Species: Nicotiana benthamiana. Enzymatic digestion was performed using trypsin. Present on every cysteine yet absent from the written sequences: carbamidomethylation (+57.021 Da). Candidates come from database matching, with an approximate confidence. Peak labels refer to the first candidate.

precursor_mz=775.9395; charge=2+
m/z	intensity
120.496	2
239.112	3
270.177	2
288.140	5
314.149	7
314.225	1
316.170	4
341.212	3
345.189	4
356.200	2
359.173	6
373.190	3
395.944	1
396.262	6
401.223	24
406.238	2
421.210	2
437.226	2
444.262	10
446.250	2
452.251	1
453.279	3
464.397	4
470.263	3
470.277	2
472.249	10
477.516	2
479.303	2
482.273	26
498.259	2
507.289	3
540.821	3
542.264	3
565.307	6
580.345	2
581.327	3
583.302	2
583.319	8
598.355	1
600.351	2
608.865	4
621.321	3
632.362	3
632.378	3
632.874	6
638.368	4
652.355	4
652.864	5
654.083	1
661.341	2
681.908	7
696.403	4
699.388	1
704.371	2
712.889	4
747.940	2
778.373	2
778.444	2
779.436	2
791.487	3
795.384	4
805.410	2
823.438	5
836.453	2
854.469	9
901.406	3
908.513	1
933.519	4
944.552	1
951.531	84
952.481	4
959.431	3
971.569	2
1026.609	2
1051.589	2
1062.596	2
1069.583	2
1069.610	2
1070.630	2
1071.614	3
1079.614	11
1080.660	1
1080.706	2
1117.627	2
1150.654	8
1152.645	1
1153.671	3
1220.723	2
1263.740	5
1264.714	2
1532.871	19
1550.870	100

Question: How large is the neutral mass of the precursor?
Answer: The neutral mass is 1549.864 Da, from (m/z − 1.00728) × 2.

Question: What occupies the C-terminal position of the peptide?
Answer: Lysine, symbol K.

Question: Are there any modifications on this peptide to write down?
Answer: No, there is none to report.

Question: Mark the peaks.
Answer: 482.273 is y4; 583.319 is y5; 696.403 is y6; 854.469 is y8; 951.531 is y9; 1079.614 is y10; 1150.654 is y11; 1263.740 is y12; 632.378 is y12^2+; 681.908 is y13^2+; 288.140 is b3; 401.223 is b4; 600.351 is b6; 1069.610 is b11; 652.355 is b13^2+; 565.307 is y5-18; 779.436 is y7-18; 836.453 is y8-18; 933.519 is y9-18; 1062.596 is y10-17; 1051.589 is b11-18; 1550.870 is parent; 239.112 is int. HT; 470.263 is int. PGTIT

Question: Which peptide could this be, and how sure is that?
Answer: GMVLAKPGTITPHTK (confident, 99%)

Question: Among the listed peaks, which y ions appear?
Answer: y4, y5, y6, y8, y9, y10, y11, y12 and y13.